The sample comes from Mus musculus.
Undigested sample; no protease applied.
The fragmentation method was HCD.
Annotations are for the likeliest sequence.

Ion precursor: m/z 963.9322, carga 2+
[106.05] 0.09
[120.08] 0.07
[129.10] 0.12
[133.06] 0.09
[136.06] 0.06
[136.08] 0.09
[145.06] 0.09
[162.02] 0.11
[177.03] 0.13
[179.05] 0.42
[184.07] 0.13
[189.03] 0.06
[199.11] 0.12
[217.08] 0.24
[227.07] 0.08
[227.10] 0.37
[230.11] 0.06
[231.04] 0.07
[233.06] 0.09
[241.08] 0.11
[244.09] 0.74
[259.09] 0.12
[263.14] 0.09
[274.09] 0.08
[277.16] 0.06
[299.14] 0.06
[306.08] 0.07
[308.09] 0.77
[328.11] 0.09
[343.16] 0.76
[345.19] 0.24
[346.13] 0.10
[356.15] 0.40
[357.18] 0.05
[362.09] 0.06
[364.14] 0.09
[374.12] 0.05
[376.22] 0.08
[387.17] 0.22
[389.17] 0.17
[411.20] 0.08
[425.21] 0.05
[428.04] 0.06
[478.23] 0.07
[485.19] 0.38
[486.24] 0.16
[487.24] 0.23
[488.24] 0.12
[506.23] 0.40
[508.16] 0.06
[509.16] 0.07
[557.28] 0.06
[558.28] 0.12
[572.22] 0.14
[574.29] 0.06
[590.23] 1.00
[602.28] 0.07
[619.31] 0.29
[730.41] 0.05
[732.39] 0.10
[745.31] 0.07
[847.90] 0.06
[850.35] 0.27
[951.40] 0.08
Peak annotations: 106.05 [y(1)]; 364.14 [y(3)]; 590.23 [y(5)]; 850.35 [y(7)]; 951.40 [y(8)]; 244.09 [b(2)]; 343.16 [b(3)]; 506.23 [b(4)]; 619.31 [b(5)]; 732.39 [b(6)]; 217.08 [y(2)-H2O]; 346.13 [y(3)-H2O]; 572.22 [y(5)-H2O]; 227.07 [b(2)-NH3]; 602.28 [b(5)-NH3]; 478.23 [a(4)]; 199.11 [int(TP)]; 227.10 [int(PE)]; 241.08 [int(EE-H2O)]; 259.09 [int(EE)]; 263.14 [int(VY)]; 277.16 [int(YI)]; 356.15 [int(PEE)]; 376.22 [int(VYI)]; 485.19 [int(PEEE)]; 745.31 [int(PYPEEE)]; 136.08 [imm(Y)]
Proposed peptides:
* DQVYIIEDTPYPEEES: 99%
Modifications: none | Chemical formula: C85H123N17O34 | Share of listed intensity explained: 58% | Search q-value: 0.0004 | From protein: T-cell immunoglobulin and mucin domain-containing protein 2 (Timd2, Q8R183) | Position in protein: 290-305 | Protein's organism: Mus musculus | Order not shown by the fragments: D1-Q2, E7-D8, P10-Y11, P12-E13